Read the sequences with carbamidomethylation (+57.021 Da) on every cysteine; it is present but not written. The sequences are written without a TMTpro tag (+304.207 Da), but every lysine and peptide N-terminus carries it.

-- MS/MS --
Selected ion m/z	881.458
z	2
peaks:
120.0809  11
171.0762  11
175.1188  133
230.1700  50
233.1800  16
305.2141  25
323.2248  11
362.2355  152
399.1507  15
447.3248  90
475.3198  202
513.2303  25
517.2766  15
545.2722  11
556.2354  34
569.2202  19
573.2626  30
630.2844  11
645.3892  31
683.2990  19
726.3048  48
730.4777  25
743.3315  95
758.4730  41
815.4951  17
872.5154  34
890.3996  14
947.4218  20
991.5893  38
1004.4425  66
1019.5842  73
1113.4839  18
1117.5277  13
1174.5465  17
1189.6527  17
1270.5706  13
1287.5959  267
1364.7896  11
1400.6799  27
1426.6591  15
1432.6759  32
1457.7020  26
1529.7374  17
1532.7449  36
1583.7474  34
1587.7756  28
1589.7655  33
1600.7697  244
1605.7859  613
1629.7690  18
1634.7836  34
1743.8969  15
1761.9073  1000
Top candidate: GLP[+15.9949]GIGGFP[+15.9949]GP[+15.9949]P[+15.9949]GDR [75%]
Fragment assignments:
imm. F: 120.0809
y_1: 175.1188
intact tag: 305.2141
b_1: 362.2355
internal P[+15.9949]P[+15.9949]GD: 399.1507
a_2: 447.3248
b_2: 475.3198
internal P[+15.9949]GIGGF: 545.2722
y_5-17: 556.2354
internal P[+15.9949]GP[+15.9949]P[+15.9949]GD: 569.2202
y_5: 573.2626
y_6: 630.2844
b_4: 645.3892
y_7-17: 726.3048
a_5: 730.4777
y_7: 743.3315
b_5: 758.4730
b_6: 815.4951
b_7: 872.5154
y_8: 890.3996
y_9: 947.4218
a_8: 991.5893
y_10: 1004.4425
b_8: 1019.5842
y_11: 1117.5277
y_12: 1174.5465
b_10: 1189.6527
y_13-17: 1270.5706
y_13: 1287.5959
y_14: 1400.6799
precursor: 1761.9073

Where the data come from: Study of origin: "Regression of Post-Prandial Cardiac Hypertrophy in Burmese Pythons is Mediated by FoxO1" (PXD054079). This one is from Python bivittatus. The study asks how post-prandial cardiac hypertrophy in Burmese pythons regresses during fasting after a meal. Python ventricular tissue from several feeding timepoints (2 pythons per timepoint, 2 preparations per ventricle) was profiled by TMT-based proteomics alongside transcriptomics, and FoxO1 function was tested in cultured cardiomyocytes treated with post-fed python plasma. Conditions of this sample: material: heart ventricle tissue; mixed: pooled feeding timepoints (TMT multiplex). The digest was prepared with trypsin. Instrument for these spectra: Q Exactive HF-X. Processing: isotope clusters collapsed and converted to charge 1; other peaks left as measured.